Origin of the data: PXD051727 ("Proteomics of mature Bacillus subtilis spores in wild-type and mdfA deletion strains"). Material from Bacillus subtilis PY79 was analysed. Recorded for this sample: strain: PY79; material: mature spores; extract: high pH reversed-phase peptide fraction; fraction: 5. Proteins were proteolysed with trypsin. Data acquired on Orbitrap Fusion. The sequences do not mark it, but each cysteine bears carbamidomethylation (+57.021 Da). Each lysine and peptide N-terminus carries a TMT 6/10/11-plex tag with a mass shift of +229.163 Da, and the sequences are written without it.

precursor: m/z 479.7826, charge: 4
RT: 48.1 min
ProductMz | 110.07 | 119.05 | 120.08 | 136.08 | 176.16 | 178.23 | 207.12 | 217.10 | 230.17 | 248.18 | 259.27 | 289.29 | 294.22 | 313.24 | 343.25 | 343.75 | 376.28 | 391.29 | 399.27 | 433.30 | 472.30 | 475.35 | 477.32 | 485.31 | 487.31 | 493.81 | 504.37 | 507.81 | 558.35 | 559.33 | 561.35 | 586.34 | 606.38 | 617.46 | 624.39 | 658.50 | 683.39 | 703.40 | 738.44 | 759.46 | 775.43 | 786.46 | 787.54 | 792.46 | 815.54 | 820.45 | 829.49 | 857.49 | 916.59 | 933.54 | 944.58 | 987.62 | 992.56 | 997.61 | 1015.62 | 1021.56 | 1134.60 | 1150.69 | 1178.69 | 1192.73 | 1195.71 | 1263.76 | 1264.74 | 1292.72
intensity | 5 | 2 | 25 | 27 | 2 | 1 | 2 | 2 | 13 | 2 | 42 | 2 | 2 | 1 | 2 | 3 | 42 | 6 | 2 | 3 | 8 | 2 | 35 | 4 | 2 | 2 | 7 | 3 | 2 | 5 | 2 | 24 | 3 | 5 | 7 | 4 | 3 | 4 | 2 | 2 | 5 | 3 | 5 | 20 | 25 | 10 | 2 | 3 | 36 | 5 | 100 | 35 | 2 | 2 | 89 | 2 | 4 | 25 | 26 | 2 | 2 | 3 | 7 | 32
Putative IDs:
1. KVEEAYNFTK, secure, 99%
Elemental formula: C80[13C]12H145N16[15N]3O24
Mass error: -0.5 ppm
Bonds covered: 9 of 9
Neutral mass: 1915.101 Da
Order not shown by the fragments: none
Assignments:
  376.28 y1
  477.32 y2
  624.39 y3
  738.44 y4
  294.22 b1^2+
  343.75 b2^2+
  815.54 b3
  944.58 b4
  1015.62 b5
  1178.69 b6
  1292.72 b7
  606.38 y3-H2O
  399.27 b3-H2O^2+
  997.61 b5-H2O
  658.50 a2
  787.54 a3
  916.59 a4
  987.62 a5
  1150.69 a6
  1264.74 a7
  120.08 immonium F
  136.08 immonium Y
  230.17 cleaved tag